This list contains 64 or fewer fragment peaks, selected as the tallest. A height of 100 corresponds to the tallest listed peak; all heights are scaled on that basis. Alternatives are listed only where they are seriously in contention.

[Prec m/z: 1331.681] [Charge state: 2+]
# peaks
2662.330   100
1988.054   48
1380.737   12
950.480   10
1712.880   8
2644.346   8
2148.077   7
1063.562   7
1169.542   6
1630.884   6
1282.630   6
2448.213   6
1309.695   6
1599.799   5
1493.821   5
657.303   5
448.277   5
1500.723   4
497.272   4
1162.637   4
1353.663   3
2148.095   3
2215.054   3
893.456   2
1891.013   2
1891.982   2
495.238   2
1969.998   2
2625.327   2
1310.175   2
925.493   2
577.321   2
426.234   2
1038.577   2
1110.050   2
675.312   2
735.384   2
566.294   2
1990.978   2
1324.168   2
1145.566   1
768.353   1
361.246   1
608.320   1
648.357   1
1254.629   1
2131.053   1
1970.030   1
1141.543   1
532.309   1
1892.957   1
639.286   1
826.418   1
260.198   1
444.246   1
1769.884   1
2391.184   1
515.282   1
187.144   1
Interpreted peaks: 260.198 y2 +LK, 361.246 y3 +T, 448.277 y4 +S, 577.321 y5 +E, 648.357 y6 +A, 735.384 y7 +S, 893.456 y9 +GT, 950.480 y10 +G, 1063.562 y11 +I, 1162.637 y12 +V, 1309.695 y13 +F, 1380.737 y14 +A, 1493.821 y15 +I, 1630.884 y16 +H, 1891.013 y18 +PY, 1988.054 y19 +P, 2148.077 y20 +C[+57.0215], 1110.050 y21++ +A, 1145.566 y22++ +A, 2391.184 y23 +T, 2448.213 y24 +G, 444.246 b5, 515.282 b6 +A, 675.312 b7 +C[+57.0215], 1169.542 b11, 1282.630 b12 +I, 1353.663 b13 +A, 1500.723 b14 +F, 1599.799 b15 +V, 1712.880 b16 +I, 1769.884 b17 +G, 2215.054 b22, 1970.030 y19-H2O, 2131.053 y20-NH3, 426.234 b5-H2O, 497.272 b6-H2O, 657.303 b7-H2O, 187.144 a2, 1141.543 a11, 1254.629 a12, 495.238 int. PPYH, 608.320 int. PPYHI
Top hit: TLGTAAC[+57.0215]PPYHIAFVIGGTSAESTLK (99%)
Elemental formula: C119H188N30O37S
Theoretical neutral mass: 2661.3472 Da
Neutral mass: 2661.347 Da
Order not fixed by the main ion series: T1-L2, P9-Y10, G18-T19, L25-K26

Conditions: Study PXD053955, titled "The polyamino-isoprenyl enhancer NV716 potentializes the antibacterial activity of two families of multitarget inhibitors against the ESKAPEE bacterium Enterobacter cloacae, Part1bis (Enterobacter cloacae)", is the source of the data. In terms of species, the sample is from Enterobacter cloacae. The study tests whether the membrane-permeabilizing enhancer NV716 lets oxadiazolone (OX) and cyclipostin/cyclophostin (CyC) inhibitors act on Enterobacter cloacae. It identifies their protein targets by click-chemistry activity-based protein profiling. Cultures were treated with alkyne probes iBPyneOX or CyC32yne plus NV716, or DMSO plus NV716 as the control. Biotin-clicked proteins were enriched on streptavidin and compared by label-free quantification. Sample details: strain: ATCC 23355; material: cell lysate; extract: streptavidin enrichment of click-labelled proteins. Proteolysis was carried out with trypsin. What were the spectra measured on? Q Exactive Plus. Multiply charged fragments may be listed at their singly charged m/z, since the data were charge-deconvoluted.